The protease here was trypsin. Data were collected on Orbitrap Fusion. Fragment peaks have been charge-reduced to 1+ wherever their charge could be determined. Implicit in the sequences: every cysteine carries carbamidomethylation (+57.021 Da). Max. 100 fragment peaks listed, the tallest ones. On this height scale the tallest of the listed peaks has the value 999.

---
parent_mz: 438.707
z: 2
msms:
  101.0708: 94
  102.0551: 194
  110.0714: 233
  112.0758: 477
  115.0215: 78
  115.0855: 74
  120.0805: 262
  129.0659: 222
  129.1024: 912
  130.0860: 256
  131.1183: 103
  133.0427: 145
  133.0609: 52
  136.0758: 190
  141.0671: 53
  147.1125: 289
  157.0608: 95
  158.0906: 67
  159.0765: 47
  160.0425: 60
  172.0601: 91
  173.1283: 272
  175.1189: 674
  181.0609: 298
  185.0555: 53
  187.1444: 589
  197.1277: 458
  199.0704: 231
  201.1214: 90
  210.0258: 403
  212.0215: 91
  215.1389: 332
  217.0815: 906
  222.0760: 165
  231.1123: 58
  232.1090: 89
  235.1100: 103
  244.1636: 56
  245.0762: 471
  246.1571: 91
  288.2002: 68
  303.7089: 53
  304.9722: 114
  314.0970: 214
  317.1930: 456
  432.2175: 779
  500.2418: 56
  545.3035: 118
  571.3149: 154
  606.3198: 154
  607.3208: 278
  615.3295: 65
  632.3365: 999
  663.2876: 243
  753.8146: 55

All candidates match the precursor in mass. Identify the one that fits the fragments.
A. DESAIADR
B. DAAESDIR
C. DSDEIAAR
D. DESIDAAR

DESIDAAR, option D. How many b and y ions match? 4 for A, 2 for B, 3 for C and 7 for D.

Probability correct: 99%
Peak identities:
102.0551	imm E
158.0906	y1-NH3
175.1189	y1
217.0815	a2
245.0762	b2
246.1571	y2
314.0970	b3-H2O
317.1930	y3
432.2175	y4
545.3035	y5
632.3365	y6